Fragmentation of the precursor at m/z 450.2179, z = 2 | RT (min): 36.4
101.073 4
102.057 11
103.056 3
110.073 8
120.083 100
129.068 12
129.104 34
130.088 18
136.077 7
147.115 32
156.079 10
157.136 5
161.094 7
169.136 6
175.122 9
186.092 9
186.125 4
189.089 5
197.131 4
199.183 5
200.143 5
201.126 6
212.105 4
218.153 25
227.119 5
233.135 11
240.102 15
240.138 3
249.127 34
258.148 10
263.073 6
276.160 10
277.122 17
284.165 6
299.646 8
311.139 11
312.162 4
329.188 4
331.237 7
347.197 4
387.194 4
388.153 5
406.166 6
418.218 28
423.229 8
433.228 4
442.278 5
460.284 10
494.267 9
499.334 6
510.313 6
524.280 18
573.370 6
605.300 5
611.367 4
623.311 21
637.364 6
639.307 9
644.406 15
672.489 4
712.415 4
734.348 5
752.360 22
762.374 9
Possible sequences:
1. FEEFEAK [very high, 99%]
Mods: none; Chemical formula: C42H58N8O14; Precursor error: +15.5 ppm; Matched intensity: 52%; Bonds covered: 6 of 6; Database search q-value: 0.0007; Protein match: Daptomycin-sensing surface protein LiaX (liaX, A0AAW9JQL8); Protein positions: 364-370; Protein's organism: Carnobacterium maltaromaticum; Residues the ladder does not order: none
Explained peaks: imm(E) at 102.057 | imm(F) at 120.083 | y(1)-H2O at 129.104 | y(1)-NH3 at 130.088 | y(1) at 147.115 | y(2)-H2O at 200.143 | y(2)-NH3 at 201.126 | y(2) at 218.153 | a(2) at 249.127 | b(2) at 277.122 | y(5)^2+ at 312.162 | y(3)-H2O at 329.188 | y(3) at 347.197 | b(3)-H2O at 388.153 | b(3) at 406.166 | y(4) at 494.267 | y(5)-H2O at 605.300 | y(5) at 623.311 | y(6)-H2O at 734.348 | y(6) at 752.360

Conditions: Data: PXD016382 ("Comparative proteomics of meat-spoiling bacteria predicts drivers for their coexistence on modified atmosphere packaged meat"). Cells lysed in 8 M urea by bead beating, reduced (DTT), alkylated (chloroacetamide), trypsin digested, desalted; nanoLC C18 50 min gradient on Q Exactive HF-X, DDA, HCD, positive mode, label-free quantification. Experimental condition: material: bacterial cells; medium: meat simulation medium; time: exponential growth phase. Protease for the digest: trypsin. Setup: Q Exactive HF-X, HCD.